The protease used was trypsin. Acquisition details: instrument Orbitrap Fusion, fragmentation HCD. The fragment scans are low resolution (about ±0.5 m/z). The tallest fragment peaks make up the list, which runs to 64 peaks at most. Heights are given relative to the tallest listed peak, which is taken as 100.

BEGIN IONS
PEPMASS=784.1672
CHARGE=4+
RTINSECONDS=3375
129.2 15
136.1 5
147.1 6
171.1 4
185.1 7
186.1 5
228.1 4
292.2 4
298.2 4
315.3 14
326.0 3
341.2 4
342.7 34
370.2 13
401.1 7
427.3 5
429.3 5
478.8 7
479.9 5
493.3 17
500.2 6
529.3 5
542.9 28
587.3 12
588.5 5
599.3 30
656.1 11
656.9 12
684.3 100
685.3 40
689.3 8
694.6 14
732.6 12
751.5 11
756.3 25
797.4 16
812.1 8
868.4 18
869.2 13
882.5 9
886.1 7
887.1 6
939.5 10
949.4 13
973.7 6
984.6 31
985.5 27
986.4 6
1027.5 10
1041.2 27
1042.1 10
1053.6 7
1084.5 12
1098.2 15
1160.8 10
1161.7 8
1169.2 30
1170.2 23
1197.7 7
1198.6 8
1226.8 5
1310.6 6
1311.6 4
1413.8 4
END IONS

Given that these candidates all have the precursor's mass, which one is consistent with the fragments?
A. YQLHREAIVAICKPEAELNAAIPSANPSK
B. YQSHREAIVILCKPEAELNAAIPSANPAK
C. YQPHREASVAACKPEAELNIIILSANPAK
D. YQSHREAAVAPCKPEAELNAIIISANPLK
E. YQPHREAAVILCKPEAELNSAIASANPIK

Selected: B, YQSHREAIVILCKPEAELNAAIPSANPAK. For the b and y ions, the match counts are 9 for A, 30 for B, 16 for C, 6 for D and 19 for E.

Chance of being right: 0.99
Annotated peaks:
y7: 684.3
y7 13C: 685.3
y7++: 342.7
b17++: 984.6
b10++: 599.3
b21++: 1169.2
b9++: 542.9
b18++: 1041.2
b20+++: 756.3
y9: 868.4
b8++: 493.3
y8: 797.4
b19++: 1098.2
y1-H2O: 129.2
y3: 315.3
b18+++: 694.6
y9 13C: 869.2
b17+++: 656.9
y6: 587.3
b9: 1084.5
b19+++: 732.6
b11++: 656.1
y10: 939.5
y11: 1053.6
b10: 1197.7
b6++: 401.1
y5: 500.2
y1: 147.1
b11: 1310.6
y4: 429.3
y6 13C: 588.5
y3-NH3: 298.2
b11 13C: 1311.6
b2: 292.2
b12: 1413.8